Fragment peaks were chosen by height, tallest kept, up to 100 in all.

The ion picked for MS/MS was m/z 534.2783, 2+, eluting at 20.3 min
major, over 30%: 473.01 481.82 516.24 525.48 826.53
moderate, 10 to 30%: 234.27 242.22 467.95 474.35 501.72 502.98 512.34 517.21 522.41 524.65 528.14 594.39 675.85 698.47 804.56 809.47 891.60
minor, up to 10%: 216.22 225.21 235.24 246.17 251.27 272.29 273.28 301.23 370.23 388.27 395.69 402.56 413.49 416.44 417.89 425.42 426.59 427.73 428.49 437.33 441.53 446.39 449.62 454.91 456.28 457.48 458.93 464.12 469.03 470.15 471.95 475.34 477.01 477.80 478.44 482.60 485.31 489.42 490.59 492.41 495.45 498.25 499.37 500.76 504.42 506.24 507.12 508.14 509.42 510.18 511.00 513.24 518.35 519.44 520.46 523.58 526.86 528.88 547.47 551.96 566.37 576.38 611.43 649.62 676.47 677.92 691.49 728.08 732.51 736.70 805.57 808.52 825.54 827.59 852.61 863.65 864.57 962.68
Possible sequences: {"LQQSHPLSAS": "99%"}
Modified residues: none
Chemical formula: C45H74N14O16
Calculated monoisotopic mass: 1066.5407 Da
Mass error: +1.2 ppm
Explained intensity: 45%
Cleavages seen: 8 of 9
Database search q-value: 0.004
From protein: Spectrin alpha chain, non-erythrocytic 1 (Sptan1, P16546)
Protein positions: 321-330
Organism: Mus musculus
Precursor neutral mass: 1066.542 Da
Termini: one end was not made by the enzyme
Residues whose order the peaks leave open: L1-Q2
Assignments:
525.48  precursor-H2O^2
481.82  b9^2
826.53  y8
473.01  b9-H2O^2
474.35  y5
594.39  b5
242.22  b2
804.56  b7
809.47  y8-NH3
698.47  y7
891.60  b8
446.39  b8^2
808.52  y8-H2O
370.23  b3
827.59  y8 iso1
225.21  b2-NH3
611.43  y6
475.34  y5 iso1
805.57  b7 iso1
576.38  b5-H2O
246.17  y3-H2O
962.68  b9
691.49  b6

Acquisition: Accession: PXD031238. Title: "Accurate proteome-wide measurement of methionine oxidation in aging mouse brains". Sample origin: Mus musculus. The study presents a stable-isotope (16O/18O hydrogen peroxide) blocking method, MobB, to quantify low in vivo methionine oxidation proteome-wide. It was applied to brain cortices of young (6 months) and old (20 months) male mice, three animals per age, with isotope titration points and technical replicates. Experimental condition: strain: C57BL/6; material: brain cortex. Enzymatic digestion was performed using trypsin. Instrument = Orbitrap Fusion Lumos; fragmentation = CID. Fragment masses are of low resolution, good to about 0.5 m/z.